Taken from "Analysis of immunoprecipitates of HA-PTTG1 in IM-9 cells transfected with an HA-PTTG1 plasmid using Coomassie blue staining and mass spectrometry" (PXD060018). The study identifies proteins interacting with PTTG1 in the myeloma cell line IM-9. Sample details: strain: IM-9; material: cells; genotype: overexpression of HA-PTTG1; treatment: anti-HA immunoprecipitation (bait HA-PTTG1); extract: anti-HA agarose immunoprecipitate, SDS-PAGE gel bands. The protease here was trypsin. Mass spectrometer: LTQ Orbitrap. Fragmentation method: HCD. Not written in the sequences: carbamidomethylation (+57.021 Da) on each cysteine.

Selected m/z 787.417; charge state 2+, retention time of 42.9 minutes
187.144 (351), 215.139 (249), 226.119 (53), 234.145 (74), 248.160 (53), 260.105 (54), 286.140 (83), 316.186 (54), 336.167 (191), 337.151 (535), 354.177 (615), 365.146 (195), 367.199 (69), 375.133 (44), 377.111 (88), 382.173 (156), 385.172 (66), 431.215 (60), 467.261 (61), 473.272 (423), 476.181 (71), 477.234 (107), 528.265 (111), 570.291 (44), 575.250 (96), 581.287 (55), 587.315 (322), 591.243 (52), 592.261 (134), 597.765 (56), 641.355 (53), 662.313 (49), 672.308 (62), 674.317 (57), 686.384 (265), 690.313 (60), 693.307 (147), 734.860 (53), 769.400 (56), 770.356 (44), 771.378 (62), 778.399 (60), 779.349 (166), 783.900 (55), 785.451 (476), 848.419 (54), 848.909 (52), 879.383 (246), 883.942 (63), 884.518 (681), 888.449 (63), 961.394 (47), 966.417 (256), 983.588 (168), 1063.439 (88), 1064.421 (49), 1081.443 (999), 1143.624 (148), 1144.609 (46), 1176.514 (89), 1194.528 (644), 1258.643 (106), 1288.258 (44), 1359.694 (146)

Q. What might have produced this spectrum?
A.
#1 TLTDCVVVVNPQTK, 99%

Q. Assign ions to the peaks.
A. 187.144: a2; 215.139: b2; 248.160: y2; 316.186: b3; 375.133: int DCV; 377.111: int TDC; 431.215: b4; 473.272: y4; 476.181: int TDCV; 570.291: y5-NH3; 587.315: y5; 591.243: b5; 662.313: a6; 672.308: b6-H2O; 686.384: y6; 690.313: b6; 771.378: b7-H2O; 785.451: y7; 884.518: y8; 888.449: b8; 983.588: y9; 1143.624: y10; 1258.643: y11; 1359.694: y12